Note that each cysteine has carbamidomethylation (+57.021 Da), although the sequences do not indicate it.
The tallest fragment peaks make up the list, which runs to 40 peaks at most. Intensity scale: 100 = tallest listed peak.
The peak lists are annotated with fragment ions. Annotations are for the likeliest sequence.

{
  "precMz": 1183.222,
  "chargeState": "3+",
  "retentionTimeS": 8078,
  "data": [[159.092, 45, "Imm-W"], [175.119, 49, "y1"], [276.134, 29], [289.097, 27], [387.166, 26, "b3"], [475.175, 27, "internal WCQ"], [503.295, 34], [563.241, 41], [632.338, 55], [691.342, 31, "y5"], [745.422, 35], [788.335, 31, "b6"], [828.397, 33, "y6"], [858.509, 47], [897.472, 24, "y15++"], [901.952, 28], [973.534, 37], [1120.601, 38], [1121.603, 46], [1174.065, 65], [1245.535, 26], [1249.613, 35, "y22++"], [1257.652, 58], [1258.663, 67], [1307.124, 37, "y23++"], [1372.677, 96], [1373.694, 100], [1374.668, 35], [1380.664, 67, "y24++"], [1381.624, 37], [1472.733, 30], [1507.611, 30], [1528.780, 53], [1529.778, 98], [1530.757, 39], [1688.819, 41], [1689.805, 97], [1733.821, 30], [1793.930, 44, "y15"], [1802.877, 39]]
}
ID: AEWCQIFDGTDACVTPVLTLEEALHHQHNR
Estimated probability: 90%
Modified residues: only the fixed ones
Elemental formula: C153H231N45O49S2
Calculated monoisotopic mass: 3546.6409 Da
Matched intensity: 25%
Bond coverage: 8 of 29
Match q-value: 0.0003
Species: Rattus norvegicus
Precursor neutral mass: 3546.644 Da
Residues whose order the peaks leave open: A1-W3, C4-I6, G9-T15, P16-L24, H26-N29
Likely co-fragmented peptide: ASFQELCGVDHFDIIENLTR, 2+, precursor 1182.57. Ions: 503.30 -> y4 | 563.24 -> b5 | 632.34 -> y5 | 745.42 -> y6 | 858.51 -> y7 | 973.53 -> y8 | 1120.60 -> y9 | 1257.65 -> y10 | 1372.68 -> y11 | 1528.78 -> y13

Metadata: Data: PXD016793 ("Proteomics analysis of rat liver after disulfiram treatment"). The sample was prepared from Rattus norvegicus. The sample: strain: Sprague-Dawley; material: liver; treatment: disulfiram; dose: 100 mg/kg body weight; medium: standard diet; time: 12 weeks. enzyme=trypsin. Instrument: Q Exactive (fragmentation by HCD).